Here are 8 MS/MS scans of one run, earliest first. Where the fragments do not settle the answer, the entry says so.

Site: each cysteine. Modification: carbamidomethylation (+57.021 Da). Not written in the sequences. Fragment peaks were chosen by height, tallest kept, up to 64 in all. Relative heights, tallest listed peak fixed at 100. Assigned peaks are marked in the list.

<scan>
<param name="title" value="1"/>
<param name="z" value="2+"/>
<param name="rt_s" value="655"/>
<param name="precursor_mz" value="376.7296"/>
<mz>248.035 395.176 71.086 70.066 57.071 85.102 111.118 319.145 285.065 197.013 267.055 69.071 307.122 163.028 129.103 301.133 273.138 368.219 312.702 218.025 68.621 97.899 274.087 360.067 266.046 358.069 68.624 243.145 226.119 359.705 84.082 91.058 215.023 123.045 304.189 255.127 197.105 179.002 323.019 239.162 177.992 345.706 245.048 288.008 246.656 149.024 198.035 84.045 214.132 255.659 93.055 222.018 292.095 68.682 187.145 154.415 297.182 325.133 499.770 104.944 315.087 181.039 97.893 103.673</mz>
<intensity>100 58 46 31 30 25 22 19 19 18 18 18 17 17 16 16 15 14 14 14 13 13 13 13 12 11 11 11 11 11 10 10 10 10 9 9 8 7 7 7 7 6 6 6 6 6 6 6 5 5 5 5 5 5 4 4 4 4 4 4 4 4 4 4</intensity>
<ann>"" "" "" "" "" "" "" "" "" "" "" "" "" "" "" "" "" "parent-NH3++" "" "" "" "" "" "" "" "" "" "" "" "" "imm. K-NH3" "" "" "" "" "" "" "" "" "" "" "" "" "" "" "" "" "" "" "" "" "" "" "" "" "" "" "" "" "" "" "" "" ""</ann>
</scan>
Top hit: KAAHGLR
Match confidence: tentative
Could also be: none found

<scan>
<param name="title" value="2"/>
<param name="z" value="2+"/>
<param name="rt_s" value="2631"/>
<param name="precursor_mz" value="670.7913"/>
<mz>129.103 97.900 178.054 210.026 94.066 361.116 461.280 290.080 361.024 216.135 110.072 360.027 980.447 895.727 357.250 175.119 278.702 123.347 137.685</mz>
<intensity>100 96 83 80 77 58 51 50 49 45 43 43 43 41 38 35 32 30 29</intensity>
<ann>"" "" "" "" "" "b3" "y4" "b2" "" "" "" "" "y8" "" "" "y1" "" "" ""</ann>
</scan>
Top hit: CEAMCIDGTKR
Match confidence: fairly confident
Could also be: none found
Monoisotopic mass: 1339.5683 Da

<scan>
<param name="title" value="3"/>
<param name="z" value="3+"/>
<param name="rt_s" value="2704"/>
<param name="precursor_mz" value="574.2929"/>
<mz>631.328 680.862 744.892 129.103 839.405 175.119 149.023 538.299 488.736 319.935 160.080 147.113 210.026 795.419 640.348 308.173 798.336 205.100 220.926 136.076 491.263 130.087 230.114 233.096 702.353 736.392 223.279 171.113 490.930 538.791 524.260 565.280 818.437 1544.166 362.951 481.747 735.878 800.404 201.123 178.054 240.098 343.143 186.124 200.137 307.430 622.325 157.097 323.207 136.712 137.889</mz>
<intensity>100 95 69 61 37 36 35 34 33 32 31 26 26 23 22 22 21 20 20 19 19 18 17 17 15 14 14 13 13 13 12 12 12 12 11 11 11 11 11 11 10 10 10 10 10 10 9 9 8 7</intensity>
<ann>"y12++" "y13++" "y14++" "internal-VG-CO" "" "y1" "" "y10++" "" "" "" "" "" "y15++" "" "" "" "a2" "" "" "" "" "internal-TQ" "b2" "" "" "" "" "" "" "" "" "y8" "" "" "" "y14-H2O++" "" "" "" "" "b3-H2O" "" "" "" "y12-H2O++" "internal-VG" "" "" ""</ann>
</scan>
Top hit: MTQVGETRAPTATTTR
Match confidence: fairly confident
Could also be: none found
Monoisotopic mass: 1719.8574 Da

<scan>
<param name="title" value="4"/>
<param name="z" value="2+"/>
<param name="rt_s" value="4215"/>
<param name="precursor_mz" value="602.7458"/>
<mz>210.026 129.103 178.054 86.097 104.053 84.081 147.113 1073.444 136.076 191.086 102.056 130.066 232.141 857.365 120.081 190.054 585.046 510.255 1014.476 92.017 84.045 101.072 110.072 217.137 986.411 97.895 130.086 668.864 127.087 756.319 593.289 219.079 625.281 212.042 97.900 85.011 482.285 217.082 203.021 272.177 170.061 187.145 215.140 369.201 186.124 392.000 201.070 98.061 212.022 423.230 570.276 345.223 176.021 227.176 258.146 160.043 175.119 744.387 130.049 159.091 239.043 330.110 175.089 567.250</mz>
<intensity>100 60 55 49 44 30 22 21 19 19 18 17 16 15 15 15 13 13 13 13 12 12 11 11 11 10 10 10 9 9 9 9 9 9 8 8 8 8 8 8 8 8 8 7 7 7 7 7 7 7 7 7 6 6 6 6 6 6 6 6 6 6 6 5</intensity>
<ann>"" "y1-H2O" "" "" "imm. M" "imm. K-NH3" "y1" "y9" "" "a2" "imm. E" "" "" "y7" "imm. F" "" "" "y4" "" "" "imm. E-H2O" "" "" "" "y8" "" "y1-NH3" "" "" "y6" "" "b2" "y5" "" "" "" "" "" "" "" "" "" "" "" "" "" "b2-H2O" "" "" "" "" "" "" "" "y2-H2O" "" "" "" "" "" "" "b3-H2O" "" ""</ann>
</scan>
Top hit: MSETMDSFEK
Match confidence: confident
Could also be: none found
Monoisotopic mass: 1203.4788 Da

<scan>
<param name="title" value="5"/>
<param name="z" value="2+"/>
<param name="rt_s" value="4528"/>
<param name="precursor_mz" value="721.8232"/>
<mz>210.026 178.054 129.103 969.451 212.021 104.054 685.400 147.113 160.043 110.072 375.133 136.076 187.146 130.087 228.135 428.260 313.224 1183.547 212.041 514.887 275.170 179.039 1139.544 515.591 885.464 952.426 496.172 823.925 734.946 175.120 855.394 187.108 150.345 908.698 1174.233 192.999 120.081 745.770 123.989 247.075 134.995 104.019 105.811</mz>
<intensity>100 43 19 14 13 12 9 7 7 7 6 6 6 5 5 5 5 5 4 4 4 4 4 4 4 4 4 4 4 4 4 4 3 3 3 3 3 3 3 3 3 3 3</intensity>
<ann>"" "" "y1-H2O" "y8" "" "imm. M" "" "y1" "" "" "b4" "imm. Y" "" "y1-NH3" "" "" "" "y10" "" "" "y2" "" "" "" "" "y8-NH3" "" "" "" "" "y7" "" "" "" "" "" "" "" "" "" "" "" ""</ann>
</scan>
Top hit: AGMDVNCGSYLQK
Match confidence: confident
Could also be: none found
Monoisotopic mass: 1441.6330 Da

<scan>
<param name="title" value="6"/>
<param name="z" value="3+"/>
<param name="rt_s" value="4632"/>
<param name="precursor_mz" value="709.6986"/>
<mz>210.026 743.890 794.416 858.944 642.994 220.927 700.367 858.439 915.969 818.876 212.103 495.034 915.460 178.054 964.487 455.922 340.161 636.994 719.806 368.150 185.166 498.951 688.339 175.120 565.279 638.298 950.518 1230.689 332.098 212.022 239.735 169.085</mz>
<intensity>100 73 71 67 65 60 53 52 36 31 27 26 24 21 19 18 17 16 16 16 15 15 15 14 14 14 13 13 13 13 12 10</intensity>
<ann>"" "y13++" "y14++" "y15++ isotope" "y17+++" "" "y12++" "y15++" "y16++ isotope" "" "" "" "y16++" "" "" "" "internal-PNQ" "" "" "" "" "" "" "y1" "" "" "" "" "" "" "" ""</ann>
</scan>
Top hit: LSPNQTSPVESELRQQSAR
Match confidence: fairly confident
Could also be: none found
Monoisotopic mass: 2126.0716 Da

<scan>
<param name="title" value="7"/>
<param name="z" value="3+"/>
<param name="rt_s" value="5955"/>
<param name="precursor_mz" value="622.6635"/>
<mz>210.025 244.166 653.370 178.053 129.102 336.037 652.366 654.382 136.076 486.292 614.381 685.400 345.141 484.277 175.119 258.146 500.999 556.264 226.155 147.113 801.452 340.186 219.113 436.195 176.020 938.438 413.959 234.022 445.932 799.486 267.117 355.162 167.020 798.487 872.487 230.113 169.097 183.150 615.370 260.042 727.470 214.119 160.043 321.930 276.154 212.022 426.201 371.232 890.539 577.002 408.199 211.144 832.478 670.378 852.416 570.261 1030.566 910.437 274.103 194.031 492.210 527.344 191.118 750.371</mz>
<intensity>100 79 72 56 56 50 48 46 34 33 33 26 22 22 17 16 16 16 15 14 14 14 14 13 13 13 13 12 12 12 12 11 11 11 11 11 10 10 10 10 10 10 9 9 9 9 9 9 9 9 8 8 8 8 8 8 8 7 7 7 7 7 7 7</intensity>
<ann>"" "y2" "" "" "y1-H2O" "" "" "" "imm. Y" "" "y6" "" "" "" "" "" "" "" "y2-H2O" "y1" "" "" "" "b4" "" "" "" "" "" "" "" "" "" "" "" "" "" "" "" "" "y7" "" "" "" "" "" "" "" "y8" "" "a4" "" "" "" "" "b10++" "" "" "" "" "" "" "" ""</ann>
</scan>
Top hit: (ac)-AANHPKDEAYLSAVIPK
Match confidence: fairly confident
Could also be: none found
Monoisotopic mass: 1864.9683 Da

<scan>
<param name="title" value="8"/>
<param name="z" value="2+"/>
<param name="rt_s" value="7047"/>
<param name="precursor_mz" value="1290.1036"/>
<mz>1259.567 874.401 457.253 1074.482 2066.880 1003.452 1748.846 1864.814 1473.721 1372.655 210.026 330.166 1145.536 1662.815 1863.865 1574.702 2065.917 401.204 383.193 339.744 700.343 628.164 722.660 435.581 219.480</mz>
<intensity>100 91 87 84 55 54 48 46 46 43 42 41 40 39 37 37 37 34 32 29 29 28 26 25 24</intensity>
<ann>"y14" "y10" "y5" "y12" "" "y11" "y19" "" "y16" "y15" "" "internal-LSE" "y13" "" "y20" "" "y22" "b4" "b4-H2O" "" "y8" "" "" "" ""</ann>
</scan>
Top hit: ALSELAMDSSTTLNAAESSAGDGAGPR
Match confidence: fairly confident
Could also be: none found
Monoisotopic mass: 2578.1817 Da

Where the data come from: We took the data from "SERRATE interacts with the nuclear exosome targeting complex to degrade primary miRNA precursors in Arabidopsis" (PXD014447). Sample from Arabidopsis thaliana. Co-immunoprecipitation with tagged NEXT complex subunits (ZCCHC8A, ZCCHC8B, RBM7) and SERRATE from Arabidopsis flowers was used to identify interaction partners, compared with control IPs in wild-type Col-0. The study tests whether SERRATE recruits the nuclear exosome targeting complex to degrade primary miRNA precursors. Cleavage enzyme: trypsin. Spectra from Q Exactive.